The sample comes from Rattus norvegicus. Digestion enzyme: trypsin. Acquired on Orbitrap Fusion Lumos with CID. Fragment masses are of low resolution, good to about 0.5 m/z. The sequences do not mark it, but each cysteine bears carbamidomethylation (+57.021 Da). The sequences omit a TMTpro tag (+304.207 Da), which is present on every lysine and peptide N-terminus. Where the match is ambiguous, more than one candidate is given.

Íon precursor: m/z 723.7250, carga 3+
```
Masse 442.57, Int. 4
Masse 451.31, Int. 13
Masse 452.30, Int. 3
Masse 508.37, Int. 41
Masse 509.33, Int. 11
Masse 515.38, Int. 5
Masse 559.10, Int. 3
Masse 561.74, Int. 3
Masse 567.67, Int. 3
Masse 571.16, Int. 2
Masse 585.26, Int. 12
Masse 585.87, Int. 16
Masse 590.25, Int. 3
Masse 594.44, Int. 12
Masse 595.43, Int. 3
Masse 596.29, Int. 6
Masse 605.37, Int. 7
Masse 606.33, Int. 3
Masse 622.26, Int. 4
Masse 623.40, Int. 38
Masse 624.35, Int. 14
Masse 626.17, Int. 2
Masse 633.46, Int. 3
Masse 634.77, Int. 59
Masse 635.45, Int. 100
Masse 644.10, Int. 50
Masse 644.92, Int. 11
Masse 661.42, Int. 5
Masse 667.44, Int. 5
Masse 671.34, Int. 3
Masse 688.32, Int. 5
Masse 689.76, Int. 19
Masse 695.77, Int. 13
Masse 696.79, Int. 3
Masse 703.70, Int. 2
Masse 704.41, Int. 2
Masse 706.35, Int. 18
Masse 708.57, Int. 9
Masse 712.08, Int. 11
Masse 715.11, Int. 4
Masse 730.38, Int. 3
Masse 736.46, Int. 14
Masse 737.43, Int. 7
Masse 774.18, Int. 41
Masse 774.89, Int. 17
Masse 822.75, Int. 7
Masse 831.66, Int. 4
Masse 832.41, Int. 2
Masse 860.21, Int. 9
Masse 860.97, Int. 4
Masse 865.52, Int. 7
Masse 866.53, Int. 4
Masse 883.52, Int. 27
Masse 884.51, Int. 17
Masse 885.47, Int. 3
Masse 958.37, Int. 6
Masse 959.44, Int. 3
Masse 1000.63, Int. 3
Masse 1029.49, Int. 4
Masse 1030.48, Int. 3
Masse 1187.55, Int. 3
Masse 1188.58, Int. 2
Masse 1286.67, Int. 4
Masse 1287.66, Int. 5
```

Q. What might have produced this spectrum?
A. FYDPMAGTVFLDGK
Probability correct: 99%

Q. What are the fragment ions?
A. y1 (451.31); y2 (508.37); y3 (623.40); y4 (736.46); y5 (883.52); b3 (730.38); b6 (1029.49); b8 (1187.55); b8++ (594.44); b9 (1286.67); b9++ (644.10); b11++ (774.18); b13++ (860.21); y3-H2O (605.37); y5-H2O (865.52); b8-H2O++ (585.26); b9-H2O++ (634.77); b10-H2O++ (708.57); y2 13C (509.33); y3 13C (624.35); y4 13C (737.43); y5 13C (884.51); b6 13C (1030.48); b8 13C (1188.58)